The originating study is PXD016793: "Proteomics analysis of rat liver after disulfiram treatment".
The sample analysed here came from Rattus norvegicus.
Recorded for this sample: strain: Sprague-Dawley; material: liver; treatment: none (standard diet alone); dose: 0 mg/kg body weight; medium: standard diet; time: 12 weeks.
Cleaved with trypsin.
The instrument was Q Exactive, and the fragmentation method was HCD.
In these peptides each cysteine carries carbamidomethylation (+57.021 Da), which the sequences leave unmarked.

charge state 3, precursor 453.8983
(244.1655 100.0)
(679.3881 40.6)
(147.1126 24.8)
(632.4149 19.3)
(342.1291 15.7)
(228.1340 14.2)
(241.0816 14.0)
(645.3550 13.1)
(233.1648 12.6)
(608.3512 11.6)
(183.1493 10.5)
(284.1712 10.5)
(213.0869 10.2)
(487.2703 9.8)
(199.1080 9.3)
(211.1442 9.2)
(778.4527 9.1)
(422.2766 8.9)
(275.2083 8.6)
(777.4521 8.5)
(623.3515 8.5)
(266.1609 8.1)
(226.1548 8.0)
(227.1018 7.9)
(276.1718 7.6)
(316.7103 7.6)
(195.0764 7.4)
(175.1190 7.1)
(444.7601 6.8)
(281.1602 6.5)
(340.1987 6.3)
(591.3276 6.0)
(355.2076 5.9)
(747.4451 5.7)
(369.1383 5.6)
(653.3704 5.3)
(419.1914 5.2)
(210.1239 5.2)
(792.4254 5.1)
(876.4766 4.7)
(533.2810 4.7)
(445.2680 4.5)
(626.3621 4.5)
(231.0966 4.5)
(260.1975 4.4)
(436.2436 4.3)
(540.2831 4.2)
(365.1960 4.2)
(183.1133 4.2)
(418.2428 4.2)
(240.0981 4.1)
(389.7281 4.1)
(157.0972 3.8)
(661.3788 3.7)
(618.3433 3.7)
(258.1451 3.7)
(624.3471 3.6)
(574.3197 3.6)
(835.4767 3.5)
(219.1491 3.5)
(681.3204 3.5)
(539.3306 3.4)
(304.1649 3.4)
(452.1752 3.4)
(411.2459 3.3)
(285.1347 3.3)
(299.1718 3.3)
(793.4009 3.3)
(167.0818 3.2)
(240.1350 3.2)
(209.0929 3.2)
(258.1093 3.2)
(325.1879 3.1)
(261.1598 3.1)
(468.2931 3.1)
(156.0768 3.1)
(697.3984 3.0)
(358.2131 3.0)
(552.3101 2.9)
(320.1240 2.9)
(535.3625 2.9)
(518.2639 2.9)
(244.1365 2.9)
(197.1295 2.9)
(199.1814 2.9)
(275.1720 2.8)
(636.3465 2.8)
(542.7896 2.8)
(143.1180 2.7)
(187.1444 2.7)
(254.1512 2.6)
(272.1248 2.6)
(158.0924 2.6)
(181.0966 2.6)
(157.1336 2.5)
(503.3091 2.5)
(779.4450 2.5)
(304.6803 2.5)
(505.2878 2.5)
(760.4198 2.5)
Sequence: EEQPEDPLFKK
Estimated probability: 99%
Mods: none; Theoretical neutral mass: 1358.6718 Da; Mass error: +0.9 ppm; Intensity explained: 17%; Bonds covered: 8 of 10; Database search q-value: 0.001; Taxon: Rattus norvegicus; Residues the ladder does not order: E1-Q3
Identified fragments: 147.1126 -> y1 | 275.2083 -> y2 | 422.2766 -> y3 | 535.3625 -> y4 | 632.4149 -> y5 | 316.7103 -> y5^2+ | 747.4451 -> y6 | 876.4766 -> y7 | 487.2703 -> y8^2+ | 542.7896 -> y9-17^2+ | 241.0816 -> b2-18 | 369.1383 -> b3-18 | 231.0966 -> a2